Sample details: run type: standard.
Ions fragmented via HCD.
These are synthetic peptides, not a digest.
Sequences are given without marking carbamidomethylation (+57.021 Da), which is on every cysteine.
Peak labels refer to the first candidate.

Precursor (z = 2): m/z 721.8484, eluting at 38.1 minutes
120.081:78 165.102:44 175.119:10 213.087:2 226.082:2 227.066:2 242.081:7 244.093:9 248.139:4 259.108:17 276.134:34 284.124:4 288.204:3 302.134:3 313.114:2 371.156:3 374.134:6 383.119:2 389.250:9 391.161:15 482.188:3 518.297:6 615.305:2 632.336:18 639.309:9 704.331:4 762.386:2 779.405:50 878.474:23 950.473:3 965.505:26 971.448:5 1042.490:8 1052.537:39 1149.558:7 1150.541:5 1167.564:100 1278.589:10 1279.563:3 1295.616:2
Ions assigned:
175.119 y1 +R
288.204 y2 +L
389.250 y3 +T
518.297 y4 +E
632.336 y5 +N
779.405 y6 +F
878.474 y7 +V
965.505 y8 +S
1052.537 y9 +S
1167.564 y10 +D
1295.616 y11 +Q
276.134 b2 +FQ
391.161 b3 +D
615.305 y5-NH3
1149.558 y10-H2O
1150.541 y10-NH3
1278.589 y11-NH3
639.309 y11-H2O^2
259.108 b2-NH3
374.134 b3-NH3
248.139 a2
244.093 internal QD
120.081 imm. F
Ranked matches:
#1 FQDSSVFNETLR (99%)
Formula: C63H95N17O22; Calculated mass: 1441.6838 Da; Error: -1.0 ppm; Matched intensity: 83%; Bonds covered: 11 of 11